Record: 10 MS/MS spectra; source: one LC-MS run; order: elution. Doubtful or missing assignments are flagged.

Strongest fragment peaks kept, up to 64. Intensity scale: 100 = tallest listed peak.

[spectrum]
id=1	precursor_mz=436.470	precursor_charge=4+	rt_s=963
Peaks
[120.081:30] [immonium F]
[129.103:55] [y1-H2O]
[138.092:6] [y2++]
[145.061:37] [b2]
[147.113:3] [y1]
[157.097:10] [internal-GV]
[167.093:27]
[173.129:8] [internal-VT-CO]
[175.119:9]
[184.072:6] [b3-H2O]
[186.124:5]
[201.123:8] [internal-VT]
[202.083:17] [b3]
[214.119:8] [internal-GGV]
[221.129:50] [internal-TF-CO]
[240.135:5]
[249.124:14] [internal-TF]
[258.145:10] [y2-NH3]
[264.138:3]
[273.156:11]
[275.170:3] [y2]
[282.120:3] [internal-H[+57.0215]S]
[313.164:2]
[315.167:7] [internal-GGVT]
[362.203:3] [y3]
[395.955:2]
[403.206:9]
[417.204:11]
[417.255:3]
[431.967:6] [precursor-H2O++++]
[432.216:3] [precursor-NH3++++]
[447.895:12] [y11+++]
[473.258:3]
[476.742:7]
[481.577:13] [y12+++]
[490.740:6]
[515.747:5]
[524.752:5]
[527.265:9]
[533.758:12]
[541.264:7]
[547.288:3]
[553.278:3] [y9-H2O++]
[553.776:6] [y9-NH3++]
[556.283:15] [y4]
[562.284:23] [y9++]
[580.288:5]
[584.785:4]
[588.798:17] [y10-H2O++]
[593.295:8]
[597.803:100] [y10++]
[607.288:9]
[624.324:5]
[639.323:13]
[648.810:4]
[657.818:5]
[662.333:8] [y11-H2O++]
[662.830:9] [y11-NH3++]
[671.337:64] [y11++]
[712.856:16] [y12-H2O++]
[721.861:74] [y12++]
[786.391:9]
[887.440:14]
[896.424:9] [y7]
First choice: SGGVTFAARPQDH[+57.0215]SQK - 75% or anything else - 25%

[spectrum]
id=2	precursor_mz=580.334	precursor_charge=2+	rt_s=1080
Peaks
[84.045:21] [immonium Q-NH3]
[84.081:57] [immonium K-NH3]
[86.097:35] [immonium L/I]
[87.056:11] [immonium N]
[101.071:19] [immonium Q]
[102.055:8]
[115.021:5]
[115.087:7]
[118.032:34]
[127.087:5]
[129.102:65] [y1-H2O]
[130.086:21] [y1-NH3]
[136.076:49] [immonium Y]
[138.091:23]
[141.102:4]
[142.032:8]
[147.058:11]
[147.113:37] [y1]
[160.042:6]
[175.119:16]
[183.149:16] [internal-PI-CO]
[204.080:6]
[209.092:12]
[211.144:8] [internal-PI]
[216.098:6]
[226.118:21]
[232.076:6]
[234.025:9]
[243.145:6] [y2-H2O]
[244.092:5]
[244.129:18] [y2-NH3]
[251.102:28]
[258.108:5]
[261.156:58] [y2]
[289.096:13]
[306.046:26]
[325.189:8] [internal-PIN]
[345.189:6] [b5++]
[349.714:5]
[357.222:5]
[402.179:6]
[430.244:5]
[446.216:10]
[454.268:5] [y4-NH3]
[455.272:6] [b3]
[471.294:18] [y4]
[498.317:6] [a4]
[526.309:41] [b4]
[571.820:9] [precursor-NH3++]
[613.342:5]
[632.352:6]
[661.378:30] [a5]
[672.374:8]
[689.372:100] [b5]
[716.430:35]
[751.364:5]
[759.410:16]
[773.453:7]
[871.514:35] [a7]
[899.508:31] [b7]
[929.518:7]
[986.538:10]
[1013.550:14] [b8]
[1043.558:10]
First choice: [+57.0215]-RQLAYPINK - 55% or anything else - 45%

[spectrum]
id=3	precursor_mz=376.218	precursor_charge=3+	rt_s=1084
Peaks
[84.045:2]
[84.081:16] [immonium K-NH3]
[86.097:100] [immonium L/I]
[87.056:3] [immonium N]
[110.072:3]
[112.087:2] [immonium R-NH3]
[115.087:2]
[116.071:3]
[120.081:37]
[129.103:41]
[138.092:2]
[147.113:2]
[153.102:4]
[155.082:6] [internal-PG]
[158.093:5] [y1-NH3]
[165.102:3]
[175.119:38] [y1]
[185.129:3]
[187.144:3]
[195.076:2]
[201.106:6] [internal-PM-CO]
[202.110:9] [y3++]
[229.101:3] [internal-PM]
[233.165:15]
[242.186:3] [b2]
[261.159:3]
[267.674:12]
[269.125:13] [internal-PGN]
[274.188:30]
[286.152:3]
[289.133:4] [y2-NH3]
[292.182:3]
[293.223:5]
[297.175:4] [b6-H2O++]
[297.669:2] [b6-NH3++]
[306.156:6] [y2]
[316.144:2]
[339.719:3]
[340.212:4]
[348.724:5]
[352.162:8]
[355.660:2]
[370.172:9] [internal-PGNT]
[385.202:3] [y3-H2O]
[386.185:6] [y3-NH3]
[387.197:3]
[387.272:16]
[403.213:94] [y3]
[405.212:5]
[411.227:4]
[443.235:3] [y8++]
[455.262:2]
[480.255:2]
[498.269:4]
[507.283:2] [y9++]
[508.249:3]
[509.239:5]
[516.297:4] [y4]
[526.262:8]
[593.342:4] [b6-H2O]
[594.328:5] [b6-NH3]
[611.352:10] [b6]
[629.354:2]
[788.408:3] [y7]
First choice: IKPGNTLPMR - 99%

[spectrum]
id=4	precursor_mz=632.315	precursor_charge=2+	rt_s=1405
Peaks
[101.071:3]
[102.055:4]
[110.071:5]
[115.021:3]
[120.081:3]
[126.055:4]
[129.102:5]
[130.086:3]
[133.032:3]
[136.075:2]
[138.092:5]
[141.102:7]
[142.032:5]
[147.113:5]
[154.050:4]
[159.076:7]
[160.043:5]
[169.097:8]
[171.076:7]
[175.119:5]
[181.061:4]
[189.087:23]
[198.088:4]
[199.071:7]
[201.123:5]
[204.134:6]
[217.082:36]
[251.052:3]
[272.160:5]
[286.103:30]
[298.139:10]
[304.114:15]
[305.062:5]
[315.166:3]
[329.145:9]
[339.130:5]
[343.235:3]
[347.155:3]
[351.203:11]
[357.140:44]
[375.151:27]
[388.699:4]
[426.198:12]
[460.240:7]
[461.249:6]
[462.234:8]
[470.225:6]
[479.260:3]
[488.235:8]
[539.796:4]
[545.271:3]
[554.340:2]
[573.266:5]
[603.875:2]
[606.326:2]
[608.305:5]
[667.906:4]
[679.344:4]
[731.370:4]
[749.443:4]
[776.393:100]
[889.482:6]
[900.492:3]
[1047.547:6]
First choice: unknown

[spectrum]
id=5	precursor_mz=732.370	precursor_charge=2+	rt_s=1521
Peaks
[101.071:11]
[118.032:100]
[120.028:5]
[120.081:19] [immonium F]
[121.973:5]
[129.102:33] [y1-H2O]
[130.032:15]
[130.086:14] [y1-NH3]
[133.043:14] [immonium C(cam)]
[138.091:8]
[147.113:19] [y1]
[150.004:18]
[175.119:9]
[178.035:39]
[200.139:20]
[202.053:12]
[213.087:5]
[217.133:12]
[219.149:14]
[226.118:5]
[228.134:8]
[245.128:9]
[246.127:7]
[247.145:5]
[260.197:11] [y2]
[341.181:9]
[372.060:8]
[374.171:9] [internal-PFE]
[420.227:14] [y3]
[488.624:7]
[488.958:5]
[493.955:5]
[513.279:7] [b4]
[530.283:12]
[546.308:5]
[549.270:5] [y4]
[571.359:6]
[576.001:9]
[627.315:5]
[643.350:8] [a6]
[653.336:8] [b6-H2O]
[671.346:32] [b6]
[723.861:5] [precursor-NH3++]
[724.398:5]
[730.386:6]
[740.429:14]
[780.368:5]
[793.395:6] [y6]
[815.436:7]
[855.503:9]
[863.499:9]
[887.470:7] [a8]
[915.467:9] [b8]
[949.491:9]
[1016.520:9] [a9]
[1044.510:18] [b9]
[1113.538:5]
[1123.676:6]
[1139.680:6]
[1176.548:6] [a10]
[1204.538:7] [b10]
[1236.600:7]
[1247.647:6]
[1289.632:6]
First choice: [+57.0215]-RAVEGTPFEC[+57.0215]LK - 30% or RAVE[+57.0215]GTPFEC[+57.0215]LK - 30% or anything else - 40%
These differ only in where the modification sits.

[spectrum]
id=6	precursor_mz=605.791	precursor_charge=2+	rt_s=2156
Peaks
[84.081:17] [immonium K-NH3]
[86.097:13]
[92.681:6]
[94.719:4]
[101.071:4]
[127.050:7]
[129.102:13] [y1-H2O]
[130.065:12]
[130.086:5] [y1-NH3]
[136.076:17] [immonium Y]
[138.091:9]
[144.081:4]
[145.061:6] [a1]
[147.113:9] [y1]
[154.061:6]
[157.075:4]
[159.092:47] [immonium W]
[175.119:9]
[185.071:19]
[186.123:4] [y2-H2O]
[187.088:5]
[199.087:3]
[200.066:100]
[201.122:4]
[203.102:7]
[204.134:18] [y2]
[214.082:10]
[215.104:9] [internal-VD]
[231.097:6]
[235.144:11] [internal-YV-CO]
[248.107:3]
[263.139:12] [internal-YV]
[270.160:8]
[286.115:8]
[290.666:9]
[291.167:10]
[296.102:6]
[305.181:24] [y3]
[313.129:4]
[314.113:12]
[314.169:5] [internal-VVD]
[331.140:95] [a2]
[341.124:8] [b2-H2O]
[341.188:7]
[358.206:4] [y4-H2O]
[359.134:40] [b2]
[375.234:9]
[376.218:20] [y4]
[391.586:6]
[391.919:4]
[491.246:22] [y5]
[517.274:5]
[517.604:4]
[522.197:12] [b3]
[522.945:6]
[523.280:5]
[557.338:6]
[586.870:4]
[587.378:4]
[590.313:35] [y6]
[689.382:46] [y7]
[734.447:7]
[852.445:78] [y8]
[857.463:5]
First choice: [+57.0215]-DWYVVDATGK - 45% or D[+57.0215]WYVVDATGK - 25% or anything else - 30%
These differ only in where the modification sits.

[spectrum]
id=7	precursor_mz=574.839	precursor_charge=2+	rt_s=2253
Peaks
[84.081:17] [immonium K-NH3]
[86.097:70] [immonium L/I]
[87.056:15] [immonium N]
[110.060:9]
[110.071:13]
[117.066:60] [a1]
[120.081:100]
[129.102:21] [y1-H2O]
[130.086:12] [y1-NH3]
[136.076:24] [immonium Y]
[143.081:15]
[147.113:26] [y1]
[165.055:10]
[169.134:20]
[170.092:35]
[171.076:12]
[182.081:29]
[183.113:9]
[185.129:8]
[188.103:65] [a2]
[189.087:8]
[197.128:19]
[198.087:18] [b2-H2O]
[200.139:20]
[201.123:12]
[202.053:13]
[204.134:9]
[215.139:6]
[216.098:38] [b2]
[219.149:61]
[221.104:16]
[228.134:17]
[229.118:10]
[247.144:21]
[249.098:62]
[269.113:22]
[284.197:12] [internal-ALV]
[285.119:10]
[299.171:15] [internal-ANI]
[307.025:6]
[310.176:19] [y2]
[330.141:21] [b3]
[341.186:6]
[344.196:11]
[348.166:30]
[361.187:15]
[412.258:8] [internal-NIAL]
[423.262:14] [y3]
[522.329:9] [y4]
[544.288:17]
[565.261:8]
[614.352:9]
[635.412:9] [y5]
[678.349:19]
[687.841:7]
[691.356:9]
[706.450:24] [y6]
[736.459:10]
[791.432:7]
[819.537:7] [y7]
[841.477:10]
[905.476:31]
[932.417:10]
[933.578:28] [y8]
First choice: [+57.0215]-SANIALVLYK - 65% or anything else - 35%

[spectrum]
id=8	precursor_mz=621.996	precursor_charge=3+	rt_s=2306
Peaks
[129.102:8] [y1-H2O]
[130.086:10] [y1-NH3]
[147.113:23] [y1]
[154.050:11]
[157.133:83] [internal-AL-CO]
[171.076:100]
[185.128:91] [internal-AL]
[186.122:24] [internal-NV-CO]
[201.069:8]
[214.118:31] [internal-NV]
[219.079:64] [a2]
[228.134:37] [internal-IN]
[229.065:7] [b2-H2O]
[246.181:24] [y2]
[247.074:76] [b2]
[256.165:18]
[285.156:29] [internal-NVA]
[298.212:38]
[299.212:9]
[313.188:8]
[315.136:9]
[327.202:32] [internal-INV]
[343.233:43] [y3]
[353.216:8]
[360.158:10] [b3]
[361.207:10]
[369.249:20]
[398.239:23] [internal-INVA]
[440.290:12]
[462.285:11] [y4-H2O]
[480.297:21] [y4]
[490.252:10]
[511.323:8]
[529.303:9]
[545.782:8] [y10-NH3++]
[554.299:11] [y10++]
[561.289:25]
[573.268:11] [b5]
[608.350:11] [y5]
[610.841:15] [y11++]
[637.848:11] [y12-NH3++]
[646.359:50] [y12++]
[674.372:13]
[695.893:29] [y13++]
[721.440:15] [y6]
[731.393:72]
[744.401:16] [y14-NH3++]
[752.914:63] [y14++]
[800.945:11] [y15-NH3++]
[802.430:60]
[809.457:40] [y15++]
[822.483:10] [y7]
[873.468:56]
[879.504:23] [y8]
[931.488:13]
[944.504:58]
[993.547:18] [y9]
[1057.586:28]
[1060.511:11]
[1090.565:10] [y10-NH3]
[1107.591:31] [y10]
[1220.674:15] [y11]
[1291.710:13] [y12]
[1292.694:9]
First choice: N[+0.9840]MINVALNNGTLQHPVK - 95%

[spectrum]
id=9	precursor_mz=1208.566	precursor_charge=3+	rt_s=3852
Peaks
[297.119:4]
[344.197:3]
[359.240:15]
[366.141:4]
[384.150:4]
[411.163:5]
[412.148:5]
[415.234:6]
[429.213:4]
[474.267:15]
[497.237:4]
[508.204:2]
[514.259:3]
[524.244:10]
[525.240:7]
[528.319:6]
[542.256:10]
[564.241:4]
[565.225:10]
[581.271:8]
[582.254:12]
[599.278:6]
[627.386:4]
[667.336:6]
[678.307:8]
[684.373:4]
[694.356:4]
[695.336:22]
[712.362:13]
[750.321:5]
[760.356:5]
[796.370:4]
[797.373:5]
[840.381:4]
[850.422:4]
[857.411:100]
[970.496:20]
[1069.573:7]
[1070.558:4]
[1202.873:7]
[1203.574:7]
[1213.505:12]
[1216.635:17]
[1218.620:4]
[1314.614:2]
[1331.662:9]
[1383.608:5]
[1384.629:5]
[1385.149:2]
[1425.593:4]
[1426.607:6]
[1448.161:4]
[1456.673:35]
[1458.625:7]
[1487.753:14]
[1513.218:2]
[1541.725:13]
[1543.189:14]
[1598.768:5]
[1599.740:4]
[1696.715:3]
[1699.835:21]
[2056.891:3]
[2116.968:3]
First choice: unknown

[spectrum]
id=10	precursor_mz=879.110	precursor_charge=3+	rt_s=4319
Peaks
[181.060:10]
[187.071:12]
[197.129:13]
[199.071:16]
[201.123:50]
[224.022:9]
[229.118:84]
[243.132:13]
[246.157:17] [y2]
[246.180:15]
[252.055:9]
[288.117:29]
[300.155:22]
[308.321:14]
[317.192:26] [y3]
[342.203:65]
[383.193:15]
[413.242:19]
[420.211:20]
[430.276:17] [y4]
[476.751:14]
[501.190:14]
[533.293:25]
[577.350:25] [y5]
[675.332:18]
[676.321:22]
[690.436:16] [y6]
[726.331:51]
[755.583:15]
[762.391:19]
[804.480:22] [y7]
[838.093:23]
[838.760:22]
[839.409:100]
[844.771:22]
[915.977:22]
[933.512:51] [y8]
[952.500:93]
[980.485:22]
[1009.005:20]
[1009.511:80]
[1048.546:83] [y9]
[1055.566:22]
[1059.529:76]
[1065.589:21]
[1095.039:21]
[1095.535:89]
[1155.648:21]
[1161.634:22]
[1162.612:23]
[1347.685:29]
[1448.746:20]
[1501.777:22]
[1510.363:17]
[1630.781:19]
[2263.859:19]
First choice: EM[+15.9949]ALEDVLIITN[+0.9840]EVDENLFLAAR - 90%

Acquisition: Sample details: method: data-dependent acquisition. The proteins had been digested by trypsin. Fragmented by HCD.